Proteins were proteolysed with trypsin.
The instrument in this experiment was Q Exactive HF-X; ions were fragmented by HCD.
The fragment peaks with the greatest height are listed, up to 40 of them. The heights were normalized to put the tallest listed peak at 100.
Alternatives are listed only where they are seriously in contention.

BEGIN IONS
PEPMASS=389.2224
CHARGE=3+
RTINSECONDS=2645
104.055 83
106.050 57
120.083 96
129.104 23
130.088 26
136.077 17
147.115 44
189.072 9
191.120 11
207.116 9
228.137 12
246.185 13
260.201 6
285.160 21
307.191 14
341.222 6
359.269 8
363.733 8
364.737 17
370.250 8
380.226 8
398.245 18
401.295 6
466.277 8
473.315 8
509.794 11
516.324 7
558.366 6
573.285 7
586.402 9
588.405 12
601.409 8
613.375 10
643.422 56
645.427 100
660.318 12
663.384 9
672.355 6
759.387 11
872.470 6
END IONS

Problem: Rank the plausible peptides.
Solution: FSGFRPDVLK
Match confidence: 99%
Runners-up: none close

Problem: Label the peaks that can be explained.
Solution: 120.083 -> F immonium, 129.104 -> y1-H2O, 130.088 -> y1-NH3, 147.115 -> y1, 207.116 -> a2, 260.201 -> y2, 359.269 -> y3, 466.277 -> y8^2, 509.794 -> y9^2

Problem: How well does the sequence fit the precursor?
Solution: theoretical_mz=389.2170; error=+13.9 ppm.

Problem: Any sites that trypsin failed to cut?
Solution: None.